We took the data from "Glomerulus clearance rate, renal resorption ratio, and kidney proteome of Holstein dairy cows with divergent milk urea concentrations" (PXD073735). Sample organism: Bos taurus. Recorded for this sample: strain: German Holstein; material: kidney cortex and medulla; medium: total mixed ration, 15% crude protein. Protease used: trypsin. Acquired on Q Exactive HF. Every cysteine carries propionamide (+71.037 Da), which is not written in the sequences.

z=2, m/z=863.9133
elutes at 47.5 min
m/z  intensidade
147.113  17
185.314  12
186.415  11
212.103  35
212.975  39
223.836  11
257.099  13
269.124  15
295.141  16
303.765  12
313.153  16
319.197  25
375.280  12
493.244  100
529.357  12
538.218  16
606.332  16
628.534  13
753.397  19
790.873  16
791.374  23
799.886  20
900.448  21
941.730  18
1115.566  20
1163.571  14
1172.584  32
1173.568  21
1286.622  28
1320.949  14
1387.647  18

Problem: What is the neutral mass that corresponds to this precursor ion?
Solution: It is 1725.812 Da, since (m/z − 1.00728) × 2 gives that value.

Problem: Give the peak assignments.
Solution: 147.113 y1+; 319.197 y3+; 493.244 y4+; 606.332 y5+; 753.397 y6+; 1115.566 y9+; 1172.584 y10+; 1286.622 y11+; 799.886 y14++; 790.873 y14-H2O++; 791.374 y14-NH3++; 212.103 PN internal; 269.124 GPN internal; 295.141 PNT-H2O internal; 313.153 PNT internal

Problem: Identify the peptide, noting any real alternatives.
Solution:
- AGPNTNGSQFFICTAK: 99%

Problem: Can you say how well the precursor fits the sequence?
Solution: m/z (calc) = 863.9145; error = -1.4 ppm.